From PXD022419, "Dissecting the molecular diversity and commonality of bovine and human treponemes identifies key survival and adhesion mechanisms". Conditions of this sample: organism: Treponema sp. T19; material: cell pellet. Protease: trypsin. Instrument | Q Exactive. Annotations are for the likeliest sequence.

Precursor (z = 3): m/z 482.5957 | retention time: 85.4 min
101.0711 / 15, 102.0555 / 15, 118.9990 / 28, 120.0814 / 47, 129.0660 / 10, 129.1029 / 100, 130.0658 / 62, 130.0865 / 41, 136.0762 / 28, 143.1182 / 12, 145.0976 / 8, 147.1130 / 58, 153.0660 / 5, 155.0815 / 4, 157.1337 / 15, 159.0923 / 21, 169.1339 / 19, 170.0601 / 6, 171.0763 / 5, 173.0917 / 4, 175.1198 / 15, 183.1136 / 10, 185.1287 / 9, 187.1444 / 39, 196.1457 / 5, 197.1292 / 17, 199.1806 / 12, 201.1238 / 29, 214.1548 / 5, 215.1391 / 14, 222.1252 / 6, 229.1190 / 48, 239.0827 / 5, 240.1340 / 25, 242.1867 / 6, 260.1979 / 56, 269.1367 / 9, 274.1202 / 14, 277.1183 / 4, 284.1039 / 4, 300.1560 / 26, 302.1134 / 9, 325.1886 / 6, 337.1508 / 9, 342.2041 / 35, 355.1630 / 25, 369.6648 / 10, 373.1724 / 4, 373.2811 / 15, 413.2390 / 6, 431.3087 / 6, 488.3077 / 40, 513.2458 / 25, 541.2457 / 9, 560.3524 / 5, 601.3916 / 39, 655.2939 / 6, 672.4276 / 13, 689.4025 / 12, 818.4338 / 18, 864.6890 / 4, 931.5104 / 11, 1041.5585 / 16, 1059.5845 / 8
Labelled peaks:
147.1130 → y1+
260.1979 → y2+
373.2811 → y3+
187.1444 → y3++
488.3077 → y4+
601.3916 → y5+
672.4276 → y6+
373.1724 → b3+
337.1508 → b5++
129.1029 → y1-H2O+
130.0865 → y1-NH3+
242.1867 → y2-H2O+
240.1340 → b2-H2O+
355.1630 → b3-H2O+
541.2457 → b4-H2O+
102.0555 → a1+
300.1560 → internal AID
342.2041 → internal IDI
413.2390 → internal AIDI
159.0923 → Imm-W
Best match: EKDWNTAIDILK, 99%
Modified residues: none
Chemical formula: C65H104N16O21
Calculated mass: 1444.7562 Da
Error: +6.3 ppm
Matched intensity: 49%
Source protein: Transcription elongation factor GreA (greA, A0AA87NKW6)
Order not shown by the fragments: E1-D3, W4-N5
Likely co-fragmented peptide: TLAGITDPVQLEEEKKR (4+, m/z 482.52): y1+ 175.1198, b2+ 215.1391, y3+ 431.3087, y4+ 560.3524, y6+ 818.4338, y8+ 1059.5845